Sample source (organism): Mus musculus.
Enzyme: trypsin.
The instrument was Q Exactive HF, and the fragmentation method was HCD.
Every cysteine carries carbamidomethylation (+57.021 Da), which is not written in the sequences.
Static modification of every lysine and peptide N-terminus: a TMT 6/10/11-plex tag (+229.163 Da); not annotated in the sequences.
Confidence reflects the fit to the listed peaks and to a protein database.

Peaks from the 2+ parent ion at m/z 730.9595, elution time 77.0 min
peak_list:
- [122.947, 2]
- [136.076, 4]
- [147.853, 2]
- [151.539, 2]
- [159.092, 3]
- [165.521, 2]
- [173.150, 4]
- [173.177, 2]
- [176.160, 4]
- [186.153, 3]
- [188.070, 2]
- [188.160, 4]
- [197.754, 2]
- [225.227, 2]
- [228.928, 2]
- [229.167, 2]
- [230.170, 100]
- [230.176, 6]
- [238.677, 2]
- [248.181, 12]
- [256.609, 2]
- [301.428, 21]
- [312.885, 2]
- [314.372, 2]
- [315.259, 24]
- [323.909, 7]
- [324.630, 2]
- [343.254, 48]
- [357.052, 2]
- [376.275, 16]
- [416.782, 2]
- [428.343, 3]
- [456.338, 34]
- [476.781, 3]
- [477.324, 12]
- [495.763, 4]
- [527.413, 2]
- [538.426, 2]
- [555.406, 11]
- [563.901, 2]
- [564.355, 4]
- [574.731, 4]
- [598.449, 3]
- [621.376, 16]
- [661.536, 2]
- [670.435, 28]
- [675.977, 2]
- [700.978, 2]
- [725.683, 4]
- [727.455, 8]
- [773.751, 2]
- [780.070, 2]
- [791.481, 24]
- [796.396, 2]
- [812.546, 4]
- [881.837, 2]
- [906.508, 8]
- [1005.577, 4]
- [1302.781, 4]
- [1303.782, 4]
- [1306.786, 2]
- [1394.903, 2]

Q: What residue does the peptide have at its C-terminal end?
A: Lysine, symbol K.

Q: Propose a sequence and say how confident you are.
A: LLVDGLGSTK
ID confidence: 0.99

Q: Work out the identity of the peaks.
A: 376.275 [y1], 477.324 [y2], 564.355 [y3], 621.376 [y4], 791.481 [y6], 906.508 [y7], 1005.577 [y8], 343.254 [b1], 456.338 [b2], 555.406 [b3], 670.435 [b4], 727.455 [b5], 315.259 [a1], 428.343 [a2], 527.413 [a3], 230.170 [tag ion]

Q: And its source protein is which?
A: Ankyrin repeat domain 50 (Ankrd50, F7BE84), residues 358 to 367.

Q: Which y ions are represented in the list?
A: y1, y2, y3, y4, y6, y7 and y8.

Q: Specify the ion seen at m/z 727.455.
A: Identity of m/z 727.455: b5 - the first 5 residues (LLVDG), charge 1+.

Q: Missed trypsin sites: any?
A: Zero missed sites.